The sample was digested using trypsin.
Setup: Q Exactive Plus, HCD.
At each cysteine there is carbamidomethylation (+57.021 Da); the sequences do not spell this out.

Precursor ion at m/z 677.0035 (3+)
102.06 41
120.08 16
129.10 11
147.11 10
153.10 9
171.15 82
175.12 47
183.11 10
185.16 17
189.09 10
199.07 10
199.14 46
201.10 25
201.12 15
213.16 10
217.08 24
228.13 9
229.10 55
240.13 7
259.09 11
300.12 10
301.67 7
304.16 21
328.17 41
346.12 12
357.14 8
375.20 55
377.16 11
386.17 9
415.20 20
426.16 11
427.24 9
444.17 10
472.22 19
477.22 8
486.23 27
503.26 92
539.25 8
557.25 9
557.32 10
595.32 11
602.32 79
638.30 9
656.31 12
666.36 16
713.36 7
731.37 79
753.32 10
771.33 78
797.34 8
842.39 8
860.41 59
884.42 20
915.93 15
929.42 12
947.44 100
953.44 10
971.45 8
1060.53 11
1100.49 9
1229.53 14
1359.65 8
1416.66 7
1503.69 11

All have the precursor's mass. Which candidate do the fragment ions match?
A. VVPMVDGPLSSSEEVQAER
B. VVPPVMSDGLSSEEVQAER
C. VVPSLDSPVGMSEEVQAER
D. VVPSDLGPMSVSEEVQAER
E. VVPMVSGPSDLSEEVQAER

E, namely VVPMVSGPSDLSEEVQAER. Matched b and y ions: 13 for A, 11 for B, 11 for C, 11 for D and 15 for E.

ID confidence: 99%
Peaks accounted for: 102.06 imm. E, 171.15 a2, 175.12 y1, 183.11 int LS-H2O, 189.09 int SE-CO, 199.07 int SE-H2O, 199.14 b2, 201.10 int PM-CO, 201.12 int LS, 217.08 int SE, 228.13 int VQ, 229.10 int PM, 259.09 int EE, 300.12 int PSD, 301.67 y5++, 304.16 y2, 328.17 int VPM, 346.12 int SEE, 357.14 int GPSD, 375.20 y3, 415.20 int PMVS, 427.24 b4, 472.22 int PMVSG, 486.23 y4-NH3, 503.26 y4, 595.32 b6-H2O, 602.32 y5, 713.36 y6-H2O, 731.37 y6, 860.41 y7, 915.93 y17++, 947.44 y8, 1060.53 y9, 1416.66 y13, 1503.69 y14